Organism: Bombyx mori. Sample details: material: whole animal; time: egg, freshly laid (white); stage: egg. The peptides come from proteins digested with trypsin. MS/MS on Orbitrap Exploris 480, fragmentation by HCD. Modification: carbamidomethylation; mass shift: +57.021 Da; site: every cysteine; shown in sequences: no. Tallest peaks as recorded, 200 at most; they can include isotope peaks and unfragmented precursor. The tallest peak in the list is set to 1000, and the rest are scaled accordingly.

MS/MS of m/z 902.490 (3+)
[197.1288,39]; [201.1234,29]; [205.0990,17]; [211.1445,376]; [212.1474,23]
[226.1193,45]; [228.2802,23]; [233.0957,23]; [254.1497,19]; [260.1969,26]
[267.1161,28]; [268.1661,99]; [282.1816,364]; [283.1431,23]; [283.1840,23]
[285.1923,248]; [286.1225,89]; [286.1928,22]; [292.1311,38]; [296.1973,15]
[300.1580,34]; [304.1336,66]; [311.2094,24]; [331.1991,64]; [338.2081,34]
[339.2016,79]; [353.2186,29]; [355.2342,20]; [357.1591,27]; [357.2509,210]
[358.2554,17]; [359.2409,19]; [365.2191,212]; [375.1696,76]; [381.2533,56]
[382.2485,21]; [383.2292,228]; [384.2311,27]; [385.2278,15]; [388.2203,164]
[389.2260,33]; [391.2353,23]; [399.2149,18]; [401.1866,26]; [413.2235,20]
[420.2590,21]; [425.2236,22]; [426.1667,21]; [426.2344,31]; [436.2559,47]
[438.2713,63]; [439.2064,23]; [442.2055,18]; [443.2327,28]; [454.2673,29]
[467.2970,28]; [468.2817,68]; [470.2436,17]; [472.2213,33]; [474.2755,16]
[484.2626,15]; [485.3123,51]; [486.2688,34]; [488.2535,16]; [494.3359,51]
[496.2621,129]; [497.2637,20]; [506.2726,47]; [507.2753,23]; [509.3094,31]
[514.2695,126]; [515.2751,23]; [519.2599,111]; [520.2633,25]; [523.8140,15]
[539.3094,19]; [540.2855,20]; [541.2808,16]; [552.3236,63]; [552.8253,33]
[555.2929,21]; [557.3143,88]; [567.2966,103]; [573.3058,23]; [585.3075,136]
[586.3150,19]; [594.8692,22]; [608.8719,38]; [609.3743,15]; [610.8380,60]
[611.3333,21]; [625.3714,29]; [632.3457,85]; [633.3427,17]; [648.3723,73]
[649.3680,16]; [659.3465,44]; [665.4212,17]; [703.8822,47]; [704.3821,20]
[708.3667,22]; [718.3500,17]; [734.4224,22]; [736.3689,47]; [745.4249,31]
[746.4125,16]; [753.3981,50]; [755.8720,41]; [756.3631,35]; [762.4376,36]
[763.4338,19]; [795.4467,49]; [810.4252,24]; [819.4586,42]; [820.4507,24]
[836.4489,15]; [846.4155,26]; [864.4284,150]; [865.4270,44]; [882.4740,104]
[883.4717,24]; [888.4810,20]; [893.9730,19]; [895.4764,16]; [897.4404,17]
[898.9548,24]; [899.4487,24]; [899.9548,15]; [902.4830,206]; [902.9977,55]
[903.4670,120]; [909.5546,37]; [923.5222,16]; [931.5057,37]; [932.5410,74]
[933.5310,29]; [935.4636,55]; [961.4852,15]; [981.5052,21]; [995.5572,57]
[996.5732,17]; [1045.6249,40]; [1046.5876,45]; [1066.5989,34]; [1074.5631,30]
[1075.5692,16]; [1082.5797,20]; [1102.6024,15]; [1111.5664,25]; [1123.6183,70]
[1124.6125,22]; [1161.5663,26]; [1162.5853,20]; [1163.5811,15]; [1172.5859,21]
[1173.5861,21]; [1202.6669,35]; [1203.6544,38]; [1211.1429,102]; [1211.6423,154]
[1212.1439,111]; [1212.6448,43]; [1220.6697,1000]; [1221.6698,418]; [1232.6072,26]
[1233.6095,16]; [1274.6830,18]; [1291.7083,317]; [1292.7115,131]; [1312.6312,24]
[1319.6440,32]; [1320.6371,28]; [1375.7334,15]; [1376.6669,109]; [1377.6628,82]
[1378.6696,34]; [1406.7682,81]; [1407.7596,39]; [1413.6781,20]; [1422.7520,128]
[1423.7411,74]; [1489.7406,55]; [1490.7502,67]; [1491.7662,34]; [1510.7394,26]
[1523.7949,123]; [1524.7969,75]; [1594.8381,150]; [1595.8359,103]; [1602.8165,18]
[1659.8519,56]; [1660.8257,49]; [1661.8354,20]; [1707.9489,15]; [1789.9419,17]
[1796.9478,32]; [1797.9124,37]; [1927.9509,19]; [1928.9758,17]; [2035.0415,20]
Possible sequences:
#1 K(+27.99)KPVALLMHGLLGSADDWLLMGPSK | 90%
Theoretical neutral mass: 2704.4445 Da
Matched intensity: 23%
Bonds covered: 17 of 24
Protein: Egg-specific protein (693022, Q17219)
Position in protein: 232-256
Precursor neutral mass: 2704.448 Da
Order taken from the database: K1-K2, V4-L7, P23-K25
Ion assignments: 268.1661 b2-NH3; 285.1923 b2; 286.1225 internal MGP; 286.1928 b2 13C; 331.1991 y3; 365.2191 b3-NH3; 381.2533 b7-NH3 2+; 382.2485 b3; 388.2203 y4; 389.2260 y4 13C; 494.3359 internal PVALL; 519.2599 y5; 520.2633 y5 13C; 523.8140 b9 2+; 552.3236 b10 2+; 552.8253 b10 2+ 13C; 608.8719 b11 2+; 609.3743 b11 2+ 13C; 632.3457 y6; 665.4212 b12 2+; 736.3689 y14-H2O 2+; 745.4249 y7; 898.9548 y17 2+; 899.4487 y17 2+ 13C; 899.9548 y17 2+ 13C2; 909.5546 b8; 931.5057 y8; 1161.5663 y10; 1211.1429 y23 2+; 1211.6423 y23 2+ 13C; 1212.1439 y23 2+ 13C2; 1212.6448 y23 2+ 13C3; 1232.6072 y11; 1233.6095 y11 13C; 1319.6440 y12; 1320.6371 y12 13C; 1376.6669 y13; 1377.6628 y13 13C; 1378.6696 y13 13C2; 1489.7406 y14; 1490.7502 y14 13C; 1491.7662 y14 13C2; 1602.8165 y15; 1659.8519 y16; 1927.9509 y18